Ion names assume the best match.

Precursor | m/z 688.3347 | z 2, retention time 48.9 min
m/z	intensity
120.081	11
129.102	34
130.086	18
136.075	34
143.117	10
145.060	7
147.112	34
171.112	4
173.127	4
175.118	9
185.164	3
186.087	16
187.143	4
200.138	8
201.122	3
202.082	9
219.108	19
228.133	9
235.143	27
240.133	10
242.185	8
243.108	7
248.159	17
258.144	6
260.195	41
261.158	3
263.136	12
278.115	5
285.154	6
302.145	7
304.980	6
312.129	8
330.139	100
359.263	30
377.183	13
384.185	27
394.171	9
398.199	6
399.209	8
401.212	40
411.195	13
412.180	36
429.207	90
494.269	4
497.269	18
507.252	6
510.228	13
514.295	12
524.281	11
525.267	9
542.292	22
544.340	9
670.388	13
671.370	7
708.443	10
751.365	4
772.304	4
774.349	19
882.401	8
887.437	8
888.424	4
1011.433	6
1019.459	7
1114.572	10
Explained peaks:
* 129.102 = y1-H2O+
* 130.086 = y1-NH3+
* 143.117 = a2+
* 147.112 = y1+
* 171.112 = b2+
* 240.133 = b3-H2O+
* 248.159 = y2+
* 258.144 = b3+
* 494.269 = b5+
* 510.228 = y9++
* 751.365 = y7+
* 882.401 = y8+
* 1011.433 = b10-H2O+
* 1019.459 = y9+
Top hit: GLSVHMDMASVTK
Confidence in the match: 0.90
Mods: none; Molecular formula: C57H98N16O19S2; Theoretical neutral mass: 1374.6636 Da; Backbone bonds with an ion: 7 of 12; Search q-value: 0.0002; Observed mass: 1374.655 Da

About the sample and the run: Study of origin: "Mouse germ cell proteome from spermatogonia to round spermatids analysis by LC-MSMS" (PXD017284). Organism(s): Mus musculus. Sample details: material: male germ cells; fraction: fraction 3. Protease: trypsin. Spectra were recorded on Q Exactive HF using HCD fragmentation.